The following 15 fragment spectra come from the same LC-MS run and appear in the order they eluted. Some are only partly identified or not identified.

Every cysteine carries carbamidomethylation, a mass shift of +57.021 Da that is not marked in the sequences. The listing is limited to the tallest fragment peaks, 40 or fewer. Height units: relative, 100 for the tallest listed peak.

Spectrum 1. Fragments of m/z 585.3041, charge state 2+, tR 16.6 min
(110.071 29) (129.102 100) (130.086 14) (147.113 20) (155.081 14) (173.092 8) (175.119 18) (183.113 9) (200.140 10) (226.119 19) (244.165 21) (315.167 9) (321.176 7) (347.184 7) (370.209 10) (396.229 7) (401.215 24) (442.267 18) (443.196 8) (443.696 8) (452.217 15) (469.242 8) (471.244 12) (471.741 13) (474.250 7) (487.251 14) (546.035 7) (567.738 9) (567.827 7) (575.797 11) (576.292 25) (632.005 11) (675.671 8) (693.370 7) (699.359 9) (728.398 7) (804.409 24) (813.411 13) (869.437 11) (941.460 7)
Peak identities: none
Putative peptide: no reliable match

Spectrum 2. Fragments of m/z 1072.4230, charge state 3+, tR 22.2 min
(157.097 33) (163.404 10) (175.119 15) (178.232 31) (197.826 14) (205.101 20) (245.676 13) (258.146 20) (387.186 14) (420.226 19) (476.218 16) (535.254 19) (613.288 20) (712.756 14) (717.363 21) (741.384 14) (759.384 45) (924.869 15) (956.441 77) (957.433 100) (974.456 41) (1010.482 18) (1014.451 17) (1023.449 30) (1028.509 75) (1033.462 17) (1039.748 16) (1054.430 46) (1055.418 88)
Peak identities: none
Putative peptide: not identified

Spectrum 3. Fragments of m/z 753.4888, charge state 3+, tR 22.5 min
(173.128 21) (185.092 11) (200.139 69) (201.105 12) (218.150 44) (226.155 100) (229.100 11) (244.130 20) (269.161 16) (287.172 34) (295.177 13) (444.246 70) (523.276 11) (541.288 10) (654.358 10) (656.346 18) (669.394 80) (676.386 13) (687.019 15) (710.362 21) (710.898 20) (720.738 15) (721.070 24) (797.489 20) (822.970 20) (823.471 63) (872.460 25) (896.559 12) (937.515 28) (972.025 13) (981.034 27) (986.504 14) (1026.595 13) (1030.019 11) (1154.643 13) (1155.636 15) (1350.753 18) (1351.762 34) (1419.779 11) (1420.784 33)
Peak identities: none
Putative peptide: not identified

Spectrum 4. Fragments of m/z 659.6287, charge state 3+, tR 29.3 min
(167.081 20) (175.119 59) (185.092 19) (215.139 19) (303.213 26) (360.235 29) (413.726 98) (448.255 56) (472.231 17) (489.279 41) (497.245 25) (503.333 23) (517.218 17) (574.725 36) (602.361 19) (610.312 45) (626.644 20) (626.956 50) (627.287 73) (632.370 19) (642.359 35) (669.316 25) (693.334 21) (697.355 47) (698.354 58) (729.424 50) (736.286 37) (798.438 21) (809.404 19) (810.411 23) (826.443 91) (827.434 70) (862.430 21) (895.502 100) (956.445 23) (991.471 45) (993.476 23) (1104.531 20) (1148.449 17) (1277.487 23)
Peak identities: none
Putative peptide: none found

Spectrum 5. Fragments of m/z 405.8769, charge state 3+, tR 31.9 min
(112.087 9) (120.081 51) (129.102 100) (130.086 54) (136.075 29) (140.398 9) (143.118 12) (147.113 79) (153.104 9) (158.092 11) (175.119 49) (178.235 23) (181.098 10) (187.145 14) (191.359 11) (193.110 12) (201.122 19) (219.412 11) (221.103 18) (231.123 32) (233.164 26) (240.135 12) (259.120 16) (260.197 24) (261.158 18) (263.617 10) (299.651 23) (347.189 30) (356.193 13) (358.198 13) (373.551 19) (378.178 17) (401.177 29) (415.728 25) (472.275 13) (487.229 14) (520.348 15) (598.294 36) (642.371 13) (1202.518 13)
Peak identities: none
Putative peptide: no peptide assigned

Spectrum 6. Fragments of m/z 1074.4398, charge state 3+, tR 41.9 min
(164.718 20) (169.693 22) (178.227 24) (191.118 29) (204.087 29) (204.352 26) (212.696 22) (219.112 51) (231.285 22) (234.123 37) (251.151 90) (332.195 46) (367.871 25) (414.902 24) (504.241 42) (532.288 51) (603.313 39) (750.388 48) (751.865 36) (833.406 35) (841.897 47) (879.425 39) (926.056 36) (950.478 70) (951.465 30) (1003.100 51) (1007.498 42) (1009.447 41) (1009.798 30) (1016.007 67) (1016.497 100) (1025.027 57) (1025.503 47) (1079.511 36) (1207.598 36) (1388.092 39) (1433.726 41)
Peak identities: 532.288 = y4, 603.313 = y5 +A, 750.388 = y6 +F, 879.425 = y7 +E, 950.478 = y8 +A, 1079.511 = y9 +E, 1207.598 = y10 +K, 1433.726 = y12 +PE, 251.151 = b2 +LH, 751.865 = y13-H3PO4^2
Putative peptide: LHHYDERS(+79.97)DGESDS(+79.97)PEKEAEFAPYPR (prob. 45%); or LHHYDERSDGES(+79.97)DS(+79.97)PEKEAEFAPYPR (prob. 30%); or LHHYDERS(+79.97)DGES(+79.97)DSPEKEAEFAPYPR (prob. 5%); or something unlisted (prob. 20%)
The peaks do not settle the modification site.

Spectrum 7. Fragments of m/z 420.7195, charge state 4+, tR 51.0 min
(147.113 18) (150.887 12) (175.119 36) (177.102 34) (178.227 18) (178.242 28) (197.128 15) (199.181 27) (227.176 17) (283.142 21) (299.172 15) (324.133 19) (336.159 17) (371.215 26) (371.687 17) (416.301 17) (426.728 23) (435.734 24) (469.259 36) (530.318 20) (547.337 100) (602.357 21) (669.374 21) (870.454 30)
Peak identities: 147.113 = y1 +K, 547.337 = y4 +PFR, 371.215 = y6^2 +GH, 870.454 = y7 +E, 435.734 = y7^2, 227.176 = b2 +IL, 426.728 = y7-H2O^2, 199.181 = a2, 324.133 = internal-EGH
Putative peptide: ILTDYGFEGHPFRK (prob. 85%); or something unlisted (prob. 15%)
Error: +1.3 ppm
Backbone bonds with an ion: 5 of 13

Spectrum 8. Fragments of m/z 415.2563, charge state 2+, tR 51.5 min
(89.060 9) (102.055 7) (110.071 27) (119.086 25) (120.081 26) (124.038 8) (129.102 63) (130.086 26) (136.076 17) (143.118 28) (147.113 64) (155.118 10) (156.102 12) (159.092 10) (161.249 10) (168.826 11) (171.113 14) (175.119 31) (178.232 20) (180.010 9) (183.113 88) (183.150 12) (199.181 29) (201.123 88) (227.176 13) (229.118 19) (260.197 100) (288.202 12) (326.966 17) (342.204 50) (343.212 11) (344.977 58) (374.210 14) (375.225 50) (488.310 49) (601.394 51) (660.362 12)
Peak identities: none
Putative peptide: not identified

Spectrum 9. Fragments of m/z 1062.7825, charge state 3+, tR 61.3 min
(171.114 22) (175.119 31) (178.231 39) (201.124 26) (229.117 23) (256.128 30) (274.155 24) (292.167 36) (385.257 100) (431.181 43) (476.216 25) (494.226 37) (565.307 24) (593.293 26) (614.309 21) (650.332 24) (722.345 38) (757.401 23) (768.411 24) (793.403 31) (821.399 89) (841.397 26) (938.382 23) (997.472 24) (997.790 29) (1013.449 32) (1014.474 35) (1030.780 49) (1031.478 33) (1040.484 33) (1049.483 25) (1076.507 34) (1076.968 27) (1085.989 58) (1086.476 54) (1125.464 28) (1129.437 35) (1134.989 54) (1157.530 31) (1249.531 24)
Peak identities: 175.119 = y1 +R, 385.257 = y3 +PL, 1129.437 = y10, 292.167 = b2 +KY, 494.226 = b4 +SD, 593.293 = b5 +V, 722.345 = b6 +E, 821.399 = b7 +V, 614.309 = y5-H3PO4, 274.155 = b2-H2O, 476.216 = b4-H2O, 256.128 = internal-PAS, 431.181 = internal-SDVE
Putative peptide: KYSDVEVPASVTGHSFAS(+79.97)DGDSGTCS(+79.97)PLR (prob. 55%); or KYSDVEVPASVTGHS(+79.97)FASDGDSGTCS(+79.97)PLR (prob. 15%); or KYSDVEVPAS(+79.97)VTGHSFASDGDSGTCS(+79.97)PLR (prob. 5%); or something unlisted (prob. 25%)
The peaks do not settle the modification site.

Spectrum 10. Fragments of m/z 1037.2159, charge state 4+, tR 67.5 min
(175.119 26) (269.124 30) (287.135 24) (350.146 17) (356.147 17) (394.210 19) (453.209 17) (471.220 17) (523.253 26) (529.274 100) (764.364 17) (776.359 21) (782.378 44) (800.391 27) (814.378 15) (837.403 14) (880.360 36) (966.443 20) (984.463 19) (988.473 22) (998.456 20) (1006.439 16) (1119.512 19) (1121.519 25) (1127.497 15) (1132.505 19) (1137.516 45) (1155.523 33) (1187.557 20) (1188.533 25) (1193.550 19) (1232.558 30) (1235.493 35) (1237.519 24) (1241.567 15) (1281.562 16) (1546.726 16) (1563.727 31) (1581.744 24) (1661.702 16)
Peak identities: 175.119 = y1 +R, 529.274 = y4 +PQE, 880.360 = y7 +PSS(+79.97), 1235.493 = y10 +PEE, 1661.702 = y14, 287.135 = b3 +ASQ, 471.220 = b5 +PS, 1121.519 = b12, 782.378 = y7-H3PO4, 1563.727 = y14-H3PO4, 1132.505 = y20-H3PO4^2, 269.124 = b3-H2O, 453.209 = b5-H2O, 350.146 = internal-PDH, 356.147 = internal-PEE, 394.210 = internal-PPAQ, 523.253 = internal-PPAQE
Putative peptide: ASQPSPPAQEAGYSTLAQSYTPDHPSELPEEPSS(+79.97)PQER (prob. 70%); or ASQPSPPAQEAGYSTLAQSYTPDHPSELPEEPS(+79.97)SPQER (prob. 20%)
The peaks do not settle the modification site.

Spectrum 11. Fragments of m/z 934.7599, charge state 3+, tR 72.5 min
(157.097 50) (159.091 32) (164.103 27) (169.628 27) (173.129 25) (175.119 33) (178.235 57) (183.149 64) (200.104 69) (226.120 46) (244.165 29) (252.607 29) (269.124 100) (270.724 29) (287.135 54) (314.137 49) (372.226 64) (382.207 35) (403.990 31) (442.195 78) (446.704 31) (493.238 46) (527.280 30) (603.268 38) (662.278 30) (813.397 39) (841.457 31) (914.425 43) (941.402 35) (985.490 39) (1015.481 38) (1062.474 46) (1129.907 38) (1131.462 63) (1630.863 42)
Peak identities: none
Putative peptide: unassigned

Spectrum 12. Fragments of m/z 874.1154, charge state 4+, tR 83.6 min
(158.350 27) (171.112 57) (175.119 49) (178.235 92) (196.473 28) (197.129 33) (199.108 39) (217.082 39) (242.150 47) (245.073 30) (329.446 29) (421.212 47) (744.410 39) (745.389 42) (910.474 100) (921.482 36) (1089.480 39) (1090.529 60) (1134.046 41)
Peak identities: none
Putative peptide: unassigned

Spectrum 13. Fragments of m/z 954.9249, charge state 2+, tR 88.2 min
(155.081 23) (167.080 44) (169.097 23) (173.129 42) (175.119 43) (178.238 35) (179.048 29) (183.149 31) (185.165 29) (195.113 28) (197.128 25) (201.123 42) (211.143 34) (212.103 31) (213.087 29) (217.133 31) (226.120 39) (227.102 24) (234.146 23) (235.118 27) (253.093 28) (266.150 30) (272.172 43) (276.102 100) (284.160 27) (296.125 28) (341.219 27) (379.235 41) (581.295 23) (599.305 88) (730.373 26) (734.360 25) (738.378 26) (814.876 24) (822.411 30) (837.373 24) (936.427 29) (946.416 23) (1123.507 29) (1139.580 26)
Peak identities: none
Putative peptide: no confident match

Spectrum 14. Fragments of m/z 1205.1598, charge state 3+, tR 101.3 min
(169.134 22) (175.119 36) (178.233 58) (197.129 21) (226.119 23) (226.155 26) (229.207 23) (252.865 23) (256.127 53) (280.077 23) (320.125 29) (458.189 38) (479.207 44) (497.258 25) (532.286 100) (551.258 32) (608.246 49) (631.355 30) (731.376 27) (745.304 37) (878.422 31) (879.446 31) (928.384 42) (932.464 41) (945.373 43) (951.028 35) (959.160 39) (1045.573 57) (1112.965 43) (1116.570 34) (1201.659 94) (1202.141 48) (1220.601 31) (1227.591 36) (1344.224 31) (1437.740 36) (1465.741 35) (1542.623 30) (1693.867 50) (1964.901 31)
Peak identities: none
Putative peptide: no confident match

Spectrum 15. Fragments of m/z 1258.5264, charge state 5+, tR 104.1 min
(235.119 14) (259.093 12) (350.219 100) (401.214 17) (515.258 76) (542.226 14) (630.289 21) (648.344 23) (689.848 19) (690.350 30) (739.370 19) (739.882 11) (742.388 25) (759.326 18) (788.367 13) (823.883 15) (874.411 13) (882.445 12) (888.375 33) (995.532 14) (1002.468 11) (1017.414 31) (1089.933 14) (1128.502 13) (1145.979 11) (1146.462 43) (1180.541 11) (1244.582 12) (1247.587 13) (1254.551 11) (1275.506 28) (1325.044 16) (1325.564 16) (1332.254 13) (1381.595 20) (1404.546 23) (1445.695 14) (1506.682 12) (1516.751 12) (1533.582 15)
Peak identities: none
Putative peptide: no confident match

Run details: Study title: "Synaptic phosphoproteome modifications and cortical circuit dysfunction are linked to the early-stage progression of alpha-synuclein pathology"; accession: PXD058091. The sample derives from Mus musculus. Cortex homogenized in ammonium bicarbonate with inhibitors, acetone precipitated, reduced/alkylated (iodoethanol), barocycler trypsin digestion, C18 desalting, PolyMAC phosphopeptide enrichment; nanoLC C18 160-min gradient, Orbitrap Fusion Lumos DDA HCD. Recorded for this sample: strain: C57; material: sensorimotor cortex homogenate; treatment: monomeric alpha-synuclein (control); time: 3 months post-injection; extract: phosphopeptide enrichment (PolyMAC). Proteins were proteolysed with trypsin. Spectra were acquired by HCD fragmentation; the instrument was Orbitrap Fusion Lumos.